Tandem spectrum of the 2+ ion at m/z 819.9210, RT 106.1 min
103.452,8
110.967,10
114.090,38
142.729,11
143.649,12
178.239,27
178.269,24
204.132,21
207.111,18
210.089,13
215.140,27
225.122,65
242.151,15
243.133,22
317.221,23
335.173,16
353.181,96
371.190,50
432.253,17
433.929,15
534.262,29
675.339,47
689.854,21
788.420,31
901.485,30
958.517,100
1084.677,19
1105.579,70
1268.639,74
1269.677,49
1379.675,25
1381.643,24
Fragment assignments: y9 at 958.52, b3-H2O at 353.18, y11 at 1268.64, y10 at 1105.58, b2-H2O at 225.12, b3 at 371.19, y6 at 675.34, a1 at 114.09, y7 at 788.42, y8 at 901.49, b4 at 534.26, a2 at 215.14, y12-NH3 at 1379.68, y3 at 317.22, b2 at 243.13, y12-H2O++ at 689.85, y2 at 204.13, y4 at 432.25
Shortlist:
* [Acetyl]-VTQYFGLLNEDLGK | strong
Molecular formula: C75H115N17O24; Calculated monoisotopic mass: 1637.8301 Da; Precursor mass error: -1.6 ppm; Explained intensity: 75%; Cleavages seen: 10 of 13; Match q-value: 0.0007; Observed mass: 1637.827 Da

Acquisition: Sample details: organism: Saccharomyces cerevisiae. Digestion of the proteins employed trypsin. Tandem mass spectra were obtained by HCD.